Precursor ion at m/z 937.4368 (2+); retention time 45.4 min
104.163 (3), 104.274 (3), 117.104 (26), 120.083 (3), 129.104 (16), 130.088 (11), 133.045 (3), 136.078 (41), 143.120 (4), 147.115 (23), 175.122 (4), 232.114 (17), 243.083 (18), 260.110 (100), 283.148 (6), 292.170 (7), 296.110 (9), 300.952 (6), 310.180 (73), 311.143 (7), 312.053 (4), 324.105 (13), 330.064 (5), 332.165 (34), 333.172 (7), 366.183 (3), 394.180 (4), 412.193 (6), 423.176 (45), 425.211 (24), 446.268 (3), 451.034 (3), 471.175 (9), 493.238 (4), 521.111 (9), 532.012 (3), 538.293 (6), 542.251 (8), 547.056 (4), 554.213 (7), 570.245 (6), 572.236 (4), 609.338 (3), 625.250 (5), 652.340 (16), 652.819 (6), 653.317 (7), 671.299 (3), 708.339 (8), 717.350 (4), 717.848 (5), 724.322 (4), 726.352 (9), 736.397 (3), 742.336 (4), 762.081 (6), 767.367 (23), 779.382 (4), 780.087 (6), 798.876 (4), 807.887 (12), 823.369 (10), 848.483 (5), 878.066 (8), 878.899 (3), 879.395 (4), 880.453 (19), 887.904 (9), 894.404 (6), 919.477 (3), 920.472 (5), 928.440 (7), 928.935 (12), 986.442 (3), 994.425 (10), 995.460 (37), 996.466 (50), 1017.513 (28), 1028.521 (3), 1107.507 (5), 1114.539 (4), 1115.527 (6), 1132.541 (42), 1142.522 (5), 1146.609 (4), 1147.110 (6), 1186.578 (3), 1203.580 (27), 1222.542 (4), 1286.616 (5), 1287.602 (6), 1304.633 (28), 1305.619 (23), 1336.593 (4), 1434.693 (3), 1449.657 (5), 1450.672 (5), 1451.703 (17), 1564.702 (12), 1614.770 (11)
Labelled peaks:
147.115: y1 +K
310.180: y2 +Y
425.211: y3 +D
538.293: y4 +I
652.340: y5 +N
767.367: y6 +D
880.453: y7 +I
1017.513: y8 +H
1132.541: y9 +N(deam)
1203.580: y10 +A
1304.633: y11 +T
652.819: y11 2+
1451.703: y12 +F
726.352: y12 2+
1614.770: y13 +Y
807.887: y13 2+
887.904: y14 2+ +C(cam)
260.110: b2 +VC(cam)
423.176: b3 +Y
570.245: b4 +F
671.299: b5 +T
742.336: b6 +A
994.425: b8 +N(deam)H
1107.507: b9 +I
1222.542: b10 +D
1336.593: b11 +N
1449.657: b12 +I
1564.702: b13 +D
129.104: y1-H2O
130.088: y1-NH3
292.170: y2-H2O
1114.539: y9-H2O
1115.527: y9-NH3
1286.616: y11-H2O
1287.602: y11-NH3
717.350: y12-H2O 2+
717.848: y12-NH3 2+
798.876: y13-H2O 2+
878.899: y14-H2O 2+
879.395: y14-NH3 2+
724.322: b6-H2O
232.114: a2
542.251: a4
928.440: p-H2O 2+
283.148: internal YF-CO
296.110: internal C(cam)Y-CO
311.143: internal YF
324.105: internal C(cam)Y
366.183: internal N(deam)HI
394.180: internal YFT-H2O
412.193: internal YFT
471.175: internal C(cam)YF
120.083: immonium F
133.045: immonium C(cam)
136.078: immonium Y
653.317: y11 2+ isotope
928.935: p-H2O 2+ isotope
1450.672: b12 isotope
Top hit: VC(cam)YFTAN(deam)HIDNIDYK
Probability correct: 0.99
Modifications: carbamidomethylation on C2 and deamidation on N7
Calculated mass: 1872.8353 Da
Precursor error: +12.7 ppm
Intensity explained: 69%
Bonds covered: 14 of 14

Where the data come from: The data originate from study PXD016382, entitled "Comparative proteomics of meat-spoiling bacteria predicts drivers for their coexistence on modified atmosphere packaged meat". Conditions of this sample: material: bacterial cells; medium: meat simulation medium; time: exponential growth phase. The peptides come from proteins digested with trypsin. How were the spectra acquired? On Q Exactive HF-X, using HCD.